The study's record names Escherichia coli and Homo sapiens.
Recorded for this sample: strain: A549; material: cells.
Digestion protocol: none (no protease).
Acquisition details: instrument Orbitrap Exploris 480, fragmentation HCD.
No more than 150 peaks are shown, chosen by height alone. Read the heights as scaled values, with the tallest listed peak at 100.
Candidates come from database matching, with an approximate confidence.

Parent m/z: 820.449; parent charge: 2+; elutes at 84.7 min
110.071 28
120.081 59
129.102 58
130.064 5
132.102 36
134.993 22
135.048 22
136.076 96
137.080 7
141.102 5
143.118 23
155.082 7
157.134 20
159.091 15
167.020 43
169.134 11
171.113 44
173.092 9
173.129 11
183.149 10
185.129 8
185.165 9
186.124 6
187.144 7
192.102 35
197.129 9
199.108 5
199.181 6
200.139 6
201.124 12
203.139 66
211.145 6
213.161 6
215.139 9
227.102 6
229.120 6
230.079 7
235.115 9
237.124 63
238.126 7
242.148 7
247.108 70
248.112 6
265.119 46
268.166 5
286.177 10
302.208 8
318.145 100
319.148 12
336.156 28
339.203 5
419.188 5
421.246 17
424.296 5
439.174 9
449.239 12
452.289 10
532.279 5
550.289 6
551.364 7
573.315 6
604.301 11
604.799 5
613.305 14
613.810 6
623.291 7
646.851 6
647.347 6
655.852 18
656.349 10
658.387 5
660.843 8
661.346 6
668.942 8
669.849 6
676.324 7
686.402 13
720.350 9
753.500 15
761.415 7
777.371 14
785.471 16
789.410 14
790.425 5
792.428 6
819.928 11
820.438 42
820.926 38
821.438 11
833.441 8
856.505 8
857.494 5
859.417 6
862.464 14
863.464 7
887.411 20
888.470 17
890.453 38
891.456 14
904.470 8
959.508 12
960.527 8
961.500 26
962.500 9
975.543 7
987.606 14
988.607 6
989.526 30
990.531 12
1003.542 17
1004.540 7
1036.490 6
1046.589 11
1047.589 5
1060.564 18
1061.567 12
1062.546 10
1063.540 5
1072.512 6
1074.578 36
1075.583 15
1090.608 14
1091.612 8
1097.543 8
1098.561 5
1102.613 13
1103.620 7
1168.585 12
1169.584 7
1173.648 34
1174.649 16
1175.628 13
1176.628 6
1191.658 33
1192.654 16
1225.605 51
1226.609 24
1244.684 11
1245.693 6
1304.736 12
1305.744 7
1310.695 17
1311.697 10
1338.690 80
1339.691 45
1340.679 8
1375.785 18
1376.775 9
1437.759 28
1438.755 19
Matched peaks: 318.15: b3-H2O | 136.08: imm Y | 1338.69: b13 | 247.11: b2-H2O | 203.14: y2 | 237.12: a2 | 1225.61: b12 | 265.12: b2 | 1339.69: b13 isotope | 171.11: internal GI | 132.10: y1 | 1173.65: y12-H2O | 1191.66: y12 | 1437.76: b14 | 336.16: b3 | 110.07: imm H | 1226.61: b12 isotope | 143.12: internal GI-CO | 887.41: b8 | 1438.76: b14 isotope | 1375.79: y14 | 1310.70: a13 | 421.25: a4 | 1174.65: y12-H2O isotope | 1192.65: y12 isotope | 1090.61: y11 | 987.61: y10 | 613.31: b12++ | 1168.59: b11 | 1304.74: y13 | 449.24: b4 | 319.15: b3-H2O isotope | 604.30: b12-H2O++ | 1311.70: a13 isotope | 452.29: internal PLAGI | 286.18: internal TAL | 183.15: internal PL-CO | 173.09: internal TA | 215.14: internal LT | 439.17: internal TCPH | 185.17: internal IV-CO | 197.13: internal LT-H2O | 1097.54: b10 | 185.13: y2-H2O | 660.84: b13-H2O++ | 302.21: y3 | 1091.61: y11 isotope | 242.15: internal LAG | 1305.74: y13 isotope | 238.13: a2 isotope | 137.08: imm Y isotope | 187.14: internal LT-CO | 155.08: internal TA-H2O | 1169.58: b11 isotope | 573.32: internal PHPLAG | 213.16: internal IV | 550.29: b5 | 859.42: a8 | 211.15: internal PL | 248.11: b2-H2O isotope | 613.81: b12++ isotope | 661.35: b13-H2O++ isotope | 669.85: b13++ | 988.61: y10 isotope | 532.28: b5-H2O | 339.20: internal PLAG | 604.80: b12-H2O++ isotope | 268.17: internal TAL-H2O
Call: YTALTCPHPLAGIVAL
ID confidence: 0.99
Mods: none
Monoisotopic mass: 1638.8803 Da
Backbone bonds with an ion: 12 of 15
From protein: Acyl-protein thioesterase 2 (LYPLA2, O95372)
Location: 130-145
Protein's organism: Homo sapiens
Neutral mass: 1638.883 Da
Order not fixed by the main ion series: Y1-T2, P7-H8, P9-L10